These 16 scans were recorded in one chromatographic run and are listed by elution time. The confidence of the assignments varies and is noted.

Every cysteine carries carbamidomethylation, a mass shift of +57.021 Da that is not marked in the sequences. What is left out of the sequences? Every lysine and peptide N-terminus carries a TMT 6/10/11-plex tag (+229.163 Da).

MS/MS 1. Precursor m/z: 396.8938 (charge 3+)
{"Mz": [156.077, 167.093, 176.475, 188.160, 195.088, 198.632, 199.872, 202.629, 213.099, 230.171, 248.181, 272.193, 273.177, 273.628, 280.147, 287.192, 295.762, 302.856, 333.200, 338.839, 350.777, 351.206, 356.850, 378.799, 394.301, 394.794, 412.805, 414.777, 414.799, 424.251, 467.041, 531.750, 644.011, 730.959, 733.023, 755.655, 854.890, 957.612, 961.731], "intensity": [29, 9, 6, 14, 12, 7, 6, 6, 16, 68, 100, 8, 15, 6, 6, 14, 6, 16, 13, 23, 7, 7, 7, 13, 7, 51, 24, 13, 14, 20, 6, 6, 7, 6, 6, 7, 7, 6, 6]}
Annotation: no ion series assigned
Top candidate: no confident match

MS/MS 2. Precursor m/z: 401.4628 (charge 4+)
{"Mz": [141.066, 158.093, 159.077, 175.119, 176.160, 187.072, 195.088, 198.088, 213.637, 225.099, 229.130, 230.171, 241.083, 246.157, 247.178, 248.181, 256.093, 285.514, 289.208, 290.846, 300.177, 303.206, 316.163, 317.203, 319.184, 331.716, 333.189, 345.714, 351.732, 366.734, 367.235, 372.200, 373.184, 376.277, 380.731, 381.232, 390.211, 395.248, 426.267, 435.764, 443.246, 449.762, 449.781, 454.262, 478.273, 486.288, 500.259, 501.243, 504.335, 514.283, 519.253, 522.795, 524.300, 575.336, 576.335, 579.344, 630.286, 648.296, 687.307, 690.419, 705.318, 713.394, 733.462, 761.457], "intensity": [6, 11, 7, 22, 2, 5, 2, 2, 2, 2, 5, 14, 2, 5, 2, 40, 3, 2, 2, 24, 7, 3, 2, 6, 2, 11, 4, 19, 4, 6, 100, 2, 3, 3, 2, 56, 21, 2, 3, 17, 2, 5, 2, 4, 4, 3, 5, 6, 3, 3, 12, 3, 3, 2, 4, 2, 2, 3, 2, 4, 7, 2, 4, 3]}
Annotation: no ion series assigned
Top candidate: not identified

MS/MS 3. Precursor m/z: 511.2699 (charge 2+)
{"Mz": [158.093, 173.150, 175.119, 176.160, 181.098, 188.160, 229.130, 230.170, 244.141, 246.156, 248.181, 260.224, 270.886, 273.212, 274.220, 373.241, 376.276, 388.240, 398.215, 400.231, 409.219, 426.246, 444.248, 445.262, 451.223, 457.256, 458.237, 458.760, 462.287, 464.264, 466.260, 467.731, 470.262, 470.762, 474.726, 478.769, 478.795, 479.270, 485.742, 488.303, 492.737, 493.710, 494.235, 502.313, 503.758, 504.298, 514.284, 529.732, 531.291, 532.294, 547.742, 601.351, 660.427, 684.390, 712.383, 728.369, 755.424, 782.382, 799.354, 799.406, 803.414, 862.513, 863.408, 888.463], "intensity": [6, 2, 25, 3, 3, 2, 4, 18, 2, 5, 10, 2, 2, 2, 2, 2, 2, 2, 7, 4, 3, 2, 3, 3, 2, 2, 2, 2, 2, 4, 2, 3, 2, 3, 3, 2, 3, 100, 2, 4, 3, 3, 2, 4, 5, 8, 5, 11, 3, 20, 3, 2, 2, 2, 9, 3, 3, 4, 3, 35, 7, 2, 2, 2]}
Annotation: no ion series assigned
Top candidate: none found

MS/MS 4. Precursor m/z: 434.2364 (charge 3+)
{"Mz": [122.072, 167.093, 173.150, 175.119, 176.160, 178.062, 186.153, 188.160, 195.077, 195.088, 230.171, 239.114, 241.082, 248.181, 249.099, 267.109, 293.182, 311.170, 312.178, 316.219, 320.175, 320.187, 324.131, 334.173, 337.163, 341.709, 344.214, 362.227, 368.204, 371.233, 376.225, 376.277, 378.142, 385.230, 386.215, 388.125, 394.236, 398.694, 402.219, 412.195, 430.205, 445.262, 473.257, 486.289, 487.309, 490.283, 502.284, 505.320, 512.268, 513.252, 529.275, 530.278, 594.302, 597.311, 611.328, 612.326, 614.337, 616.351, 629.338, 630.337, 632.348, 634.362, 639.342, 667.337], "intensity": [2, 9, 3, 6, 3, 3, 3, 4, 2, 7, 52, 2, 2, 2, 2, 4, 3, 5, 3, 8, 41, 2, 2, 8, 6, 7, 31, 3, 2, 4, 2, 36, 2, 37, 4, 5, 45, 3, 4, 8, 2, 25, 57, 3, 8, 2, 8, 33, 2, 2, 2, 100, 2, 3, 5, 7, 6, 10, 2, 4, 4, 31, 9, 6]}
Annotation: no ion series assigned
Top candidate: none found

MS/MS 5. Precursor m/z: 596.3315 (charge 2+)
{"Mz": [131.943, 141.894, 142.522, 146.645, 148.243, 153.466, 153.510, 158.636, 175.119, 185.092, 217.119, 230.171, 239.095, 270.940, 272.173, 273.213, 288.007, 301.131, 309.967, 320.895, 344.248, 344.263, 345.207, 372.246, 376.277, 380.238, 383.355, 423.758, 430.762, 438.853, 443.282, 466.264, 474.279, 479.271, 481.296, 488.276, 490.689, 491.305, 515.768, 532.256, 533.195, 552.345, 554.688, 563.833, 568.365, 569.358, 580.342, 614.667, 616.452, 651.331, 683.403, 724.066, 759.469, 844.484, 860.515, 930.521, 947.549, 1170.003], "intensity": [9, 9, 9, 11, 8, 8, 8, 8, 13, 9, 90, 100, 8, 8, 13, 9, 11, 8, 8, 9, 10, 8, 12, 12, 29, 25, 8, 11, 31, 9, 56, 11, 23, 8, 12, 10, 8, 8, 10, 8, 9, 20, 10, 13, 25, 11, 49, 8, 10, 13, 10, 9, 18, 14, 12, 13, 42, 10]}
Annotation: no ion series assigned
Top candidate: unidentified

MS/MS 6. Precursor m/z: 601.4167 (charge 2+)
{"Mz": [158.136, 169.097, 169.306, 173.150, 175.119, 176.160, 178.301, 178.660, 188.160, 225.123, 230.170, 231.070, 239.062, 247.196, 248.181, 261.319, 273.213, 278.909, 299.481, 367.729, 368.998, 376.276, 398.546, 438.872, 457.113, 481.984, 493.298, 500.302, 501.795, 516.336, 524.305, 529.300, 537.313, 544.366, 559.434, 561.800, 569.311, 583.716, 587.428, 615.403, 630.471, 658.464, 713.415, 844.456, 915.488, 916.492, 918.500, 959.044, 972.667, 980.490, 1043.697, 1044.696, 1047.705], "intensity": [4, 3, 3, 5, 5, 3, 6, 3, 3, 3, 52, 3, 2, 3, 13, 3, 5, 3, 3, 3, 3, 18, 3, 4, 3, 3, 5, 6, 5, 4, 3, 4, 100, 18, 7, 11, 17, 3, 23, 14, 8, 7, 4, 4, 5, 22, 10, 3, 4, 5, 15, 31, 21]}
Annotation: no ion series assigned
Top candidate: not identified

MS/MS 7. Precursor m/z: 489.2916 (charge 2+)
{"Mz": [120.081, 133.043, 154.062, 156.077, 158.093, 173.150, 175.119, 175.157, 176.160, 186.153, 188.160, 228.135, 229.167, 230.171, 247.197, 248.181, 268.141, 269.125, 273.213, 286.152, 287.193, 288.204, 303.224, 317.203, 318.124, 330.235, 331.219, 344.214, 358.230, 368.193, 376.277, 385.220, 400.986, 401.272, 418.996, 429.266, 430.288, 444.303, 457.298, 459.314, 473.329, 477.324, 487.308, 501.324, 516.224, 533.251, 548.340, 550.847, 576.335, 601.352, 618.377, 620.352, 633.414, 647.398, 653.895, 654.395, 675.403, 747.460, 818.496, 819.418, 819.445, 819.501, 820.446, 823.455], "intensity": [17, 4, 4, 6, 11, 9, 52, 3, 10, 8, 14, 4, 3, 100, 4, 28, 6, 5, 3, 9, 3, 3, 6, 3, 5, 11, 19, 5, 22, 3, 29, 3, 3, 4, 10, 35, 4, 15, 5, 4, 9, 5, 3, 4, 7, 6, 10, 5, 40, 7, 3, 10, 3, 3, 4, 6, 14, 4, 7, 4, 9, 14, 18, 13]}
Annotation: no ion series assigned
Top candidate: none found

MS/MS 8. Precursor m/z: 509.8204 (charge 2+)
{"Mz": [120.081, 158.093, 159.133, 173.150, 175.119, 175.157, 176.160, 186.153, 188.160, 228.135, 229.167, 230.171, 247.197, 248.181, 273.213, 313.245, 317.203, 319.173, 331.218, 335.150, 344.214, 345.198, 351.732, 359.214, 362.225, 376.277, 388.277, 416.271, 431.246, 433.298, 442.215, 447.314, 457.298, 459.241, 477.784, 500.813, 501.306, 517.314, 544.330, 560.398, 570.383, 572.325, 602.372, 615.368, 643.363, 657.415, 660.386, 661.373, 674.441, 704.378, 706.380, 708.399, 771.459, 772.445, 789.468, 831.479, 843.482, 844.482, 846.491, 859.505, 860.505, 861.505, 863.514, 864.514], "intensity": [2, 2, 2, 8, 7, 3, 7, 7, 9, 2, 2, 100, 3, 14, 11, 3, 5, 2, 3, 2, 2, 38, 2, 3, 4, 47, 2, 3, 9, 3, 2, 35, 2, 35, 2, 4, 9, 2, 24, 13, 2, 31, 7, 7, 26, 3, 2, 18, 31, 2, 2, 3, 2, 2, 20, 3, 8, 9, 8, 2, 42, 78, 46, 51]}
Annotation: no ion series assigned
Top candidate: unknown

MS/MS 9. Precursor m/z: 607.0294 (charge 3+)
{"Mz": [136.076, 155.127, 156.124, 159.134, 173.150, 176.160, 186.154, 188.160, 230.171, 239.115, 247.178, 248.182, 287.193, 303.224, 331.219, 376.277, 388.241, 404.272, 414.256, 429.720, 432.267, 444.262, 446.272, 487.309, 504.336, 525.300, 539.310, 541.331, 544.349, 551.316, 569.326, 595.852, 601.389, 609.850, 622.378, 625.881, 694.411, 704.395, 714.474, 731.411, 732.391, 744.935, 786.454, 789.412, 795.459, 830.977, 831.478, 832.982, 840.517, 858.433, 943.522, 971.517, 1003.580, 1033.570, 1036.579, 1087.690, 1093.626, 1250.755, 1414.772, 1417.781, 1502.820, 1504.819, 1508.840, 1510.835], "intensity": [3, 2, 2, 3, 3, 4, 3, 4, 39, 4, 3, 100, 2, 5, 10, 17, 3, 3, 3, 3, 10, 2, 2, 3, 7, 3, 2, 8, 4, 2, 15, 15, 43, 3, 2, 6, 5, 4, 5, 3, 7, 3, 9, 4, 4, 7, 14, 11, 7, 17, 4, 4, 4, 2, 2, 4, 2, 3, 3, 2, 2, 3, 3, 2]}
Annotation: no ion series assigned
Top candidate: none found

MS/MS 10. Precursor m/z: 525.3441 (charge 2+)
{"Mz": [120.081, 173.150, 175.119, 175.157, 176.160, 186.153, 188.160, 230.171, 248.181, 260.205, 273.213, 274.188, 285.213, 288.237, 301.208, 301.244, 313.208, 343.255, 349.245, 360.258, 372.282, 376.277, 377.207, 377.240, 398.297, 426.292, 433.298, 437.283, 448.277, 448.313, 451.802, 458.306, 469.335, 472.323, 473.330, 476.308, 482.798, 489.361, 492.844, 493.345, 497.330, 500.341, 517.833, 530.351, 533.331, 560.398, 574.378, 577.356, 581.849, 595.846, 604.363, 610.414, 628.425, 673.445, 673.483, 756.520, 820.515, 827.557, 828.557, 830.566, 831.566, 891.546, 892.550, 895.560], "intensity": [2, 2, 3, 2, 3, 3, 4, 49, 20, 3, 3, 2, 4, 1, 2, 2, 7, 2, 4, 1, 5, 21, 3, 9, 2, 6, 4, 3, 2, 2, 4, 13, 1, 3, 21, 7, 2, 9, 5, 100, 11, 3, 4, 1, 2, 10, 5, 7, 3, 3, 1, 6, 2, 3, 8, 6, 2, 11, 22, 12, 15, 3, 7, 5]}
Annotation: no ion series assigned
Top candidate: no peptide assigned

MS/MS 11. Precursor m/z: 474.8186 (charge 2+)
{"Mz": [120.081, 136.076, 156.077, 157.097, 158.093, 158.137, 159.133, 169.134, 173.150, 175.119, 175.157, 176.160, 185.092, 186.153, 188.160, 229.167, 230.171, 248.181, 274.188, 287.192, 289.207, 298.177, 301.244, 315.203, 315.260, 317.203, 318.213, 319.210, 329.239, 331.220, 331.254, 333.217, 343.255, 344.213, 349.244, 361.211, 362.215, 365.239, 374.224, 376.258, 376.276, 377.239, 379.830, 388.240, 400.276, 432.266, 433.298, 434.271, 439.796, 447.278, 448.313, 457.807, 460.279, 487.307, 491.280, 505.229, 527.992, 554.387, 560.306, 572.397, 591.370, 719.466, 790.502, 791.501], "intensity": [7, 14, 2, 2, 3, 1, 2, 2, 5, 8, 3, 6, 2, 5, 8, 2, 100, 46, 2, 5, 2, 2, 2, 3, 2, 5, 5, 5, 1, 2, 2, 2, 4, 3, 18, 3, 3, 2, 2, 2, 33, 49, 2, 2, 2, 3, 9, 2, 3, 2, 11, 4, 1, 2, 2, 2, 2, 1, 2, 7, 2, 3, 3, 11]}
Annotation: no ion series assigned
Top candidate: unidentified

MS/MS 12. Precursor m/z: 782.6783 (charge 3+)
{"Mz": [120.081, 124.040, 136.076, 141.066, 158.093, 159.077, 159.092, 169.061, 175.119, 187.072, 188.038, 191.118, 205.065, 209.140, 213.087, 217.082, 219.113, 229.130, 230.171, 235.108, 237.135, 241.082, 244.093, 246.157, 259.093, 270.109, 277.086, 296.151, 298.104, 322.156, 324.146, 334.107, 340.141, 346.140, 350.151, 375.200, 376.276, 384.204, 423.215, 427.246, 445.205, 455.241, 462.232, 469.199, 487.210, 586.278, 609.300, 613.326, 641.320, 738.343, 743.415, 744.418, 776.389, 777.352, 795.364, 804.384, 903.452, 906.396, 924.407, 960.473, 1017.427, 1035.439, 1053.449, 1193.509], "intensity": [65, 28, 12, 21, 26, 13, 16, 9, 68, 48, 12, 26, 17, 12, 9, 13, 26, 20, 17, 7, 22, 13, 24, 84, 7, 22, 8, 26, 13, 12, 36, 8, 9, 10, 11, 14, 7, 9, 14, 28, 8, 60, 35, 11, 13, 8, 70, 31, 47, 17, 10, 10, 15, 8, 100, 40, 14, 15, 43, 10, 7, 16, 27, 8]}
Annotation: no ion series assigned
Top candidate: unknown

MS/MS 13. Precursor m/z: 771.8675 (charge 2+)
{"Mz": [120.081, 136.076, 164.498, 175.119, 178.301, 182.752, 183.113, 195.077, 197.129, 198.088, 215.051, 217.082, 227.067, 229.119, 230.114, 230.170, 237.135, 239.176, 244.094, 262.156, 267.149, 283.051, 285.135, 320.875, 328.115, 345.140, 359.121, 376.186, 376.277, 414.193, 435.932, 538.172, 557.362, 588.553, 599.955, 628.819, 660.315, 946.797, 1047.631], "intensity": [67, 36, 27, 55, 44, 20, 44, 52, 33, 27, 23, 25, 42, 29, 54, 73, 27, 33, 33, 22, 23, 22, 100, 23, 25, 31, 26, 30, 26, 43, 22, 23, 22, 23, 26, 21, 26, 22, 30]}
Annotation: no ion series assigned
Top candidate: no peptide assigned

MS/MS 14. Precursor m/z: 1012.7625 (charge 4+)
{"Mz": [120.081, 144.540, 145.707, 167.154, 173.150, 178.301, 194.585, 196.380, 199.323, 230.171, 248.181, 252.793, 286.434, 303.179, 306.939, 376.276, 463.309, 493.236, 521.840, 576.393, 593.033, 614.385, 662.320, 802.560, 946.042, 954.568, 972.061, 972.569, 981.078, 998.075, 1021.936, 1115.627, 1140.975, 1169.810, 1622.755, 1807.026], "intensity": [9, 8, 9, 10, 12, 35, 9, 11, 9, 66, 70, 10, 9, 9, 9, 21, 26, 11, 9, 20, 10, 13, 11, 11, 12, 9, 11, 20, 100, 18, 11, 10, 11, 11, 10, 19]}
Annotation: no ion series assigned
Top candidate: not identified

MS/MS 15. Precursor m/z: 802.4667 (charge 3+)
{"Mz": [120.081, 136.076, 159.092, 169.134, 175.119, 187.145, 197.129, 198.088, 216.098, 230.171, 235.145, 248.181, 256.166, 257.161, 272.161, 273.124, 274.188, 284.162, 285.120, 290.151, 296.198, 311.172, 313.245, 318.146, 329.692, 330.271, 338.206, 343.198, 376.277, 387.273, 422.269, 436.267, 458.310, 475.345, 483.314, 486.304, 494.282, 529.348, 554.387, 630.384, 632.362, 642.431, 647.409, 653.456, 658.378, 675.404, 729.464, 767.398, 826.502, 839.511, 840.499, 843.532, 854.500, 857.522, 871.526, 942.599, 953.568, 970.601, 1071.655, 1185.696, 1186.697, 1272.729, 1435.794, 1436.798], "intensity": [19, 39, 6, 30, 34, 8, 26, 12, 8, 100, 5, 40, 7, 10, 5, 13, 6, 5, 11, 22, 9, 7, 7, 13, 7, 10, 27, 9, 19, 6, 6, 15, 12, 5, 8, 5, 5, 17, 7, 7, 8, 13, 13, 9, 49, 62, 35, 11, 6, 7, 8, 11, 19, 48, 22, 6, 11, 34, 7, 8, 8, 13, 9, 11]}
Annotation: no ion series assigned
Top candidate: unknown

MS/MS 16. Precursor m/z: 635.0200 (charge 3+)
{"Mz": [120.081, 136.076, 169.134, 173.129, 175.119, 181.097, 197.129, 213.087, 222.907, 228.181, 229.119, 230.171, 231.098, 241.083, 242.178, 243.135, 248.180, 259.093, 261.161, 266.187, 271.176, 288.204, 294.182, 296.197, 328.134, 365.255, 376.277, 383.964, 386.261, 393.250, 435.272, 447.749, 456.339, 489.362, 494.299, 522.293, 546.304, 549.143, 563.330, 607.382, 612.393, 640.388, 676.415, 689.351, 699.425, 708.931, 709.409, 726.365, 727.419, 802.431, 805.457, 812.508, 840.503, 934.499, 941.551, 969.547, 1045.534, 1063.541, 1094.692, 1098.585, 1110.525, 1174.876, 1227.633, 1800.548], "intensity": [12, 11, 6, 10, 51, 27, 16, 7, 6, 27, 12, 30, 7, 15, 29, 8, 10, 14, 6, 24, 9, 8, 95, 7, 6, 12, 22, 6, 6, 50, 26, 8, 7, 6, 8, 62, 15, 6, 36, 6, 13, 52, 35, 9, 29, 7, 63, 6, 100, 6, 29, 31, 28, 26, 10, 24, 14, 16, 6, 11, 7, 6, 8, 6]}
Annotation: no ion series assigned
Top candidate: no confident match

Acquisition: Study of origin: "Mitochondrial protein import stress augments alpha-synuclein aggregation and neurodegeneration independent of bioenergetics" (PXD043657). Organism(s): Mus musculus. The sample: material: spinal cord, Triton X-100 insoluble fraction; extract: 0.5% Triton X-100 insoluble fraction. For digestion, trypsin was used. MS used: Orbitrap Fusion Lumos.